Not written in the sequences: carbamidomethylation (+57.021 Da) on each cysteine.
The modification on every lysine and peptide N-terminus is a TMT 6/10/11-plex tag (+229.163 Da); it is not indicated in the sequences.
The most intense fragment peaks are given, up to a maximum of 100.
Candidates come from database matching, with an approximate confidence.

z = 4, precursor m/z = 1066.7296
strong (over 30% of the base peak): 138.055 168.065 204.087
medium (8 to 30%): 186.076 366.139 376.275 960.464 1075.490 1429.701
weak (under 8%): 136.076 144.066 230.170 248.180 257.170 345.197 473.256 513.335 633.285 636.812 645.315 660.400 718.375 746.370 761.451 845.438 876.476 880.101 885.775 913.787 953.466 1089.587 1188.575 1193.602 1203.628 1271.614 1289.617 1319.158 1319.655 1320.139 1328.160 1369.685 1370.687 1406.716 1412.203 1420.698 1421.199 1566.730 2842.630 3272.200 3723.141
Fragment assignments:
376.275,y1 +K
513.335,y2 +H
257.170,y2++
660.400,y3 +F
761.451,y4 +T
876.476,y5 +D
1089.587,y7 +VN
1203.628,y8 +N
345.197,b1 +D
473.256,b2 +Q
633.285,b3 +C
746.370,b4 +I
845.438,b5 +V
960.464,b6 +D
1075.490,b7 +D
1188.575,b8 +I
1289.617,b9 +T
1566.730,b11 +YN
1271.614,b9-H2O
718.375,a4
138.055,oxonium HexNAc fragment
144.066,oxonium HexNAc fragment
168.065,oxonium HexNAc-2H2O
186.076,oxonium HexNAc-H2O
204.087,oxonium HexNAc
366.139,oxonium HexHexNAc
885.775,Y0+++
953.466,Y1+++
1328.160,Y0++
1429.701,Y1++
136.076,immonium Y
230.170,whole tag
Possible identities:
1. DQCIVDDITYNVNDTFHK carrying about 1607 Da of N-glycan of unsettled composition, taking the precursor as the M+2 isotope peak - 0.90
Measured neutral mass: 4262.889 Da

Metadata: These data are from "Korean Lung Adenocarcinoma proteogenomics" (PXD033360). Sample source (organism): Homo sapiens. Experimental condition: material: lung tissue; clinical group: never-smoker lung adenocarcinoma without EGFR or ALK alteration; extract: tryptic peptides, high-pH reversed-phase fraction, global proteome; fraction: 12. Digestion: trypsin. Acquisition: HCD on Q Exactive.